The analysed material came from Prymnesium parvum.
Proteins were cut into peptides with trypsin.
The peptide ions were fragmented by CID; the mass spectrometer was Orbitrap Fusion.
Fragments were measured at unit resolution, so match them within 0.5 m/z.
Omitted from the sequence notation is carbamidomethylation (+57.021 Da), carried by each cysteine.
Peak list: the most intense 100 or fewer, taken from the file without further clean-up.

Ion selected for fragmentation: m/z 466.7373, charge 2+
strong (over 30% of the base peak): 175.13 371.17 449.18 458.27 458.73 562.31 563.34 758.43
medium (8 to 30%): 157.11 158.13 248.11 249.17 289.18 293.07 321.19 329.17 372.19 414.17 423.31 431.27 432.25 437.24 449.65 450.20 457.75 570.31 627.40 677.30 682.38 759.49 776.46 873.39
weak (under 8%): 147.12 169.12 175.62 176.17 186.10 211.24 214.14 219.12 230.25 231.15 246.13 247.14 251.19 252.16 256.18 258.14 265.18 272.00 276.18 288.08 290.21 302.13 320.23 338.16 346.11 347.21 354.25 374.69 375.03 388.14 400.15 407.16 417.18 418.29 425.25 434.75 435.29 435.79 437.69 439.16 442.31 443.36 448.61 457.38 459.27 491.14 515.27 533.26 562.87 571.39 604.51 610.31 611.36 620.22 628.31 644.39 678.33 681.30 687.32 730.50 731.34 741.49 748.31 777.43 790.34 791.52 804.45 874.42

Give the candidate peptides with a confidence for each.
RVDAQGMR (prob. 99%)

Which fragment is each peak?
371.17 → b3
562.31 → y5
175.13 → y1
758.43 → b7
457.75 → p-H2O²⁺
372.19 → b3 isotope
158.13 → y1-NH3
759.49 → b7 isotope
776.46 → y7
627.40 → b6
289.18 → y2-NH3
677.30 → y6
157.11 → y1-H2O
570.31 → b5
256.18 → b2
777.43 → y7 isotope
442.31 → b4
628.31 → b6 isotope
354.25 → b3-NH3
571.39 → b5 isotope
425.25 → b4-NH3
610.31 → b6-NH3